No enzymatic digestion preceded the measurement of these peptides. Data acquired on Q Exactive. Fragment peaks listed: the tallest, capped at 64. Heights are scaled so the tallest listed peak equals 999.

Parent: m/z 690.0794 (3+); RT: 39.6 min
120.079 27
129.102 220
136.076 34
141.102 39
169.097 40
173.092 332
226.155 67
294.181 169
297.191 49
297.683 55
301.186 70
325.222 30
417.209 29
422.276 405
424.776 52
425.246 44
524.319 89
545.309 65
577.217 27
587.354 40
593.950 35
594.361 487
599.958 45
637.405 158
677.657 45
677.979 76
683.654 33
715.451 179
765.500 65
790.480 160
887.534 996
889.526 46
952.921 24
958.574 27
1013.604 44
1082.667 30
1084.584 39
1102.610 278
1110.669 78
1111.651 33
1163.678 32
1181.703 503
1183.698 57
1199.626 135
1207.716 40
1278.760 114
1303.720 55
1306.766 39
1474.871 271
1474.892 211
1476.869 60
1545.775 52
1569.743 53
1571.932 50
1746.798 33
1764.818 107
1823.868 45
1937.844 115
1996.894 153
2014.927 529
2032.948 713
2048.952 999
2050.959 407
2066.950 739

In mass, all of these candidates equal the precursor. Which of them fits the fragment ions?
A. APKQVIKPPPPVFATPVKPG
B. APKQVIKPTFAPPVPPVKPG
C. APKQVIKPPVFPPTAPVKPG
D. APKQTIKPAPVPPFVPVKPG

APKQVIKPTFAPPVPPVKPG, listed as B. Matched b and y ions by option: 10 for A, 19 for B, 10 for C and 6 for D.

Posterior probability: 0.99
Fragment matches: 120.08 [immonium F] | 141.10 [a2] | 169.10 [b2] | 173.09 [y2] | 294.18 [int(PPV)] | 297.19 [b3] | 297.68 [y6 2+] | 301.19 [y3] | 325.22 [int(PVK)] | 417.21 [int(PTFA)] | 422.28 [int(PPVK)] | 425.25 [b4] | 524.32 [b5] | 587.35 [int(PPVPPV)] | 594.36 [y6] | 637.41 [b6] | 765.50 [b7] | 790.48 [y8] | 887.53 [y9] | 958.57 [y10] | 1082.67 [a10] | 1110.67 [b10] | 1163.68 [b11-H2O] | 1181.70 [b11] | 1278.76 [b12] | 1303.72 [y13] | 1474.87 [b14] | 1571.93 [b15]